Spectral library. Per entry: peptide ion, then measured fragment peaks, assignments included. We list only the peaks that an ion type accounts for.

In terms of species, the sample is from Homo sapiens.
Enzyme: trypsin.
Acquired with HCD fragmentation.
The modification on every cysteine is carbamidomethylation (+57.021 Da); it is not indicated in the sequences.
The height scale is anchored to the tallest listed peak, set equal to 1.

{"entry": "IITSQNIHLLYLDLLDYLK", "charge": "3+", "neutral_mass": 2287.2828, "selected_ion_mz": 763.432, "msms": {"110.071": [0.06, "imm H"],"129.102": [0.06, "y1-H2O"],"130.086": [0.05, "y1-NH3"],"136.075": [0.11, "imm Y"],"147.112": [0.08, "y1"],"199.180": [1.00, "a2"],"201.122": [0.04, "int. LD-CO"],"215.138": [0.04, "int. IT"],"216.096": [0.04, "int. SQ"],"223.155": [0.03, "int. IH-CO"],"227.174": [0.26, "b2"],"229.117": [0.04, "int. LD"],"243.109": [0.03, "int. QN"],"249.159": [0.06, "int. LY-CO"],"251.149": [0.07, "int. IH"],"260.195": [0.07, "y2"],"277.154": [0.02, "int. LY"],"328.221": [0.03, "b3"],"330.140": [0.02, "int. SQN"],"342.200": [0.05, "int. LDL"],"364.232": [0.03, "int. IHL"],"392.179": [0.07, "int. YLD"],"423.259": [0.14, "y3"],"431.186": [0.06, "int. TSQN"],"445.244": [0.04, "b8-H2O²⁺"],"457.229": [0.04, "int. DLLD"],"505.265": [0.04, "int. LYLD"],"538.286": [0.12, "y4"],"651.369": [0.06, "y5"],"759.932": [0.03, "y12²⁺"],"760.429": [0.03, "y12²⁺+i"],"879.483": [0.11, "y7"],"907.496": [0.09, "b8"],"992.565": [0.09, "y8"],"1031.565": [0.09, "y17²⁺"],"1032.064": [0.15, "y17²⁺+i"],"1155.624": [0.13, "y9"],"1268.711": [0.13, "y10"],"1381.795": [0.09, "y11"],"1518.851": [0.12, "y12"],"1519.855": [0.12, "y12+i"]}}
Chance of being right: 99%

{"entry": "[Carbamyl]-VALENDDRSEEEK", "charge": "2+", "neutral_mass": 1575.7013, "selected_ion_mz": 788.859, "msms": {"102.055": [0.13, "imm E"],"115.087": [0.72, "a1"],"129.102": [0.28, "y1-H2O"],"130.086": [0.21, "y1-NH3"],"143.081": [0.70, "b1"],"147.113": [0.37, "y1"],"157.134": [0.20, "int. AL-CO"],"185.129": [0.12, "int. AL"],"214.119": [1.00, "b2"],"215.139": [0.10, "int. LE-CO"],"243.134": [0.15, "int. LE"],"258.145": [0.40, "y2-H2O"],"276.155": [0.33, "y2"],"299.209": [0.05, "a3"],"314.173": [0.07, "int. ALE"],"327.203": [0.12, "b3"],"387.188": [0.10, "y3-H2O"],"405.198": [0.07, "y3"],"561.241": [0.05, "y9²⁺"],"617.251": [0.06, "y10-NH3²⁺"],"625.755": [0.06, "y10²⁺"],"682.303": [0.25, "y11²⁺"],"717.821": [0.20, "y12²⁺"],"777.374": [0.21, "y6"],"780.350": [0.08, "p-NH3²⁺"],"892.401": [0.29, "y7"],"1007.431": [0.15, "y8"],"1121.470": [0.47, "y9"],"1232.496": [0.12, "y10-H2O"],"1250.512": [0.36, "y10"],"1363.593": [0.13, "y11"],"1434.638": [0.11, "y12"]}}
Chance of being right: 99%

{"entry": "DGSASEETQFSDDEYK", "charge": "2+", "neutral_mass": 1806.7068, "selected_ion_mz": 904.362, "msms": {"102.055": [0.07, "imm E"],"120.081": [0.07, "imm F"],"129.102": [0.16, "y1-H2O"],"130.086": [0.10, "y1-NH3"],"131.081": [0.08, "int. SA-CO"],"136.075": [0.10, "imm Y"],"145.061": [0.12, "a2"],"147.113": [0.24, "y1"],"159.076": [0.15, "int. SA"],"173.056": [0.34, "b2"],"199.072": [0.10, "int. SE-H2O"],"217.082": [0.27, "int. SE"],"230.114": [0.20, "int. TQ"],"231.098": [0.06, "int. ET"],"232.093": [0.23, "a3"],"241.082": [0.07, "int. EE-H2O"],"242.077": [1.00, "b3-H2O"],"245.077": [0.16, "int. DE"],"259.092": [0.08, "int. EE"],"260.088": [0.69, "b3"],"310.177": [0.43, "y2"],"313.114": [0.44, "b4-H2O"],"318.094": [0.10, "int. SDD"],"328.114": [0.07, "int. SEE-H2O"],"331.125": [0.14, "b4"],"346.124": [0.19, "int. SEE"],"360.105": [0.07, "int. DDE"],"400.146": [0.14, "b5-H2O"],"417.162": [0.06, "int. ASEE"],"418.156": [0.07, "b5"],"421.208": [0.17, "y3-H2O"],"439.218": [0.17, "y3"],"447.139": [0.10, "int. SDDE"],"529.188": [0.08, "b6-H2O"],"554.246": [0.31, "y4"],"669.274": [0.24, "y5"],"756.305": [0.64, "y6"],"759.275": [0.08, "b8-H2O"],"1013.428": [0.07, "y8-H2O"],"1014.405": [0.21, "y8-NH3"],"1031.429": [0.16, "y8"],"1132.478": [0.43, "y9"],"1243.512": [0.08, "y10-H2O"],"1261.522": [0.19, "y10"],"1390.566": [0.09, "y11"],"1477.589": [0.18, "y12"]}}
Chance of being right: 99%